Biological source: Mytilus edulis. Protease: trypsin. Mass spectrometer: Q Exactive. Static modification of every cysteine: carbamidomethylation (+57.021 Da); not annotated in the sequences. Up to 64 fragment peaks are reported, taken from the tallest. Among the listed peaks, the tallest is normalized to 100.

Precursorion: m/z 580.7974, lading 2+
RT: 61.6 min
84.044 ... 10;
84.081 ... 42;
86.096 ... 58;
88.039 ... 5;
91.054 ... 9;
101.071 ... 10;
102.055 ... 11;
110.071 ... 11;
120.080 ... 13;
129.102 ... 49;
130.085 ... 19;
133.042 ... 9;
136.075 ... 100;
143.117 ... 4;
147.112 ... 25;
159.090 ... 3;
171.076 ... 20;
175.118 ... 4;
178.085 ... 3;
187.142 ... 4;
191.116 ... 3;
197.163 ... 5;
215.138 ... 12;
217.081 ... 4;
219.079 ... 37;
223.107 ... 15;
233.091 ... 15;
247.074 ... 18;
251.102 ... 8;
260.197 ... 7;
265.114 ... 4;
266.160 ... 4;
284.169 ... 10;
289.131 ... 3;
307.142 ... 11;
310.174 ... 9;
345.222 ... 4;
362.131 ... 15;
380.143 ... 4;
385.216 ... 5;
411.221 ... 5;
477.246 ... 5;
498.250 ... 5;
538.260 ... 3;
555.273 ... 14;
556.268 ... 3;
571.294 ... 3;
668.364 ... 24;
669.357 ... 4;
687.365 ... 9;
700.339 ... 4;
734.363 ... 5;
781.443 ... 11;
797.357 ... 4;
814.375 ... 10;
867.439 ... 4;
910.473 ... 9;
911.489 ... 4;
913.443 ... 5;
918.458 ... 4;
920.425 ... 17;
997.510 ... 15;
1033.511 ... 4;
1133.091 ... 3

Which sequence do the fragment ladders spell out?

The precursor's neutral mass is 1159.580 Da, given m/z 580.7974 and charge 2+.

y ladder, read from the C-terminal end, beginning with water plus a proton (19.018):
y1 147.112: +128.094 = K
y2 310.174: +163.062 = Y
y3 411.221: +101.047 = T
y4 498.250: +87.029 = S
y5 555.273: +57.023 = G
y6 668.364: +113.091 = L/I
y7 781.443: +113.079 = L/I
y8 910.473: +129.030 = E
y9 997.510: +87.037 = S
What is left from the last y ion to MH+: 163.08 = Y

b series, read from the N-terminus, starting from a proton (1.007):
b2 251.102: +250.095 = a gap that may be S + Y (this step gives no order)
b3 380.143: +129.041 = E

Match = YSEILGSTYK, mass (calc.) = 1159.576 Da. The steps do not tell L from I, so the letters chosen there are not shown by the ladders.

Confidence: very high, 99%
Fragment annotation:
* 84.044 = E-H2O immonium
* 84.081 = K-NH3 immonium
* 86.096 = L/I immonium
* 102.055 = E immonium
* 129.102 = y1-H2O
* 130.085 = y1-NH3
* 136.075 = Y immonium
* 147.112 = y1
* 217.081 = int. SE
* 223.107 = a2
* 233.091 = b2-H2O
* 251.102 = b2
* 265.114 = int. TY
* 310.174 = y2
* 362.131 = b3-H2O
* 380.143 = b3
* 411.221 = y3
* 498.250 = y4
* 555.273 = y5
* 668.364 = y6
* 781.443 = y7
* 910.473 = y8
* 997.510 = y9